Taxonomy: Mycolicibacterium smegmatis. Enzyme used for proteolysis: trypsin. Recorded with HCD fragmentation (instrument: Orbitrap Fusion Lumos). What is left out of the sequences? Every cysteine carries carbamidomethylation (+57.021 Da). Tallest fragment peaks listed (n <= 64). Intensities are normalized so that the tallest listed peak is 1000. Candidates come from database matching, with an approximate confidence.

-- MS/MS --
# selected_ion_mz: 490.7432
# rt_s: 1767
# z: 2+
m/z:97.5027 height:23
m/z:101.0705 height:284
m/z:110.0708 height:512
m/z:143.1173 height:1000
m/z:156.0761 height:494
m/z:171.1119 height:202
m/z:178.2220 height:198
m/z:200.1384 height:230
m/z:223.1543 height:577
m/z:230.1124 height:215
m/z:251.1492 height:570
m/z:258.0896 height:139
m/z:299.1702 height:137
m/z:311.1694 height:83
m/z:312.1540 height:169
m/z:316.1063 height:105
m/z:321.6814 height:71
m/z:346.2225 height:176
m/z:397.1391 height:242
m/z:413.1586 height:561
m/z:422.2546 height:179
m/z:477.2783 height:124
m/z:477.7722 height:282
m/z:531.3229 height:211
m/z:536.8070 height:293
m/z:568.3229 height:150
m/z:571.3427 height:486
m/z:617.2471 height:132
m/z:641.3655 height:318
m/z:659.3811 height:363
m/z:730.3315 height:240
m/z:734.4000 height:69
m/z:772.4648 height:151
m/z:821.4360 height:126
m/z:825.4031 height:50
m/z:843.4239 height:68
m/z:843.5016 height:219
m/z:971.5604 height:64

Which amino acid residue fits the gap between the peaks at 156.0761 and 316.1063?
With a residue mass of 160.0306, cysteine (C) with carbamidomethylation matches the gap of 160.0302.

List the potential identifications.
HLLGFPCH 0.99

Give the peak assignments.
156.0761 is y1; 316.1063 is y2; 413.1586 is y3; 617.2471 is y5; 730.3315 is y6; 251.1492 is b2; 568.3229 is b5; 825.4031 is b7; 346.2225 is b3-18; 223.1543 is a2; 110.0708 is immonium H
Likely co-fragmented peptide: GIQVTQAIQEVKR/3 at m/z 490.62, with 171.1119 is b2; 299.1702 is b3; 531.3229 is y4; 659.3811 is y5; 772.4648 is y6; 843.5016 is y7; 971.5604 is y8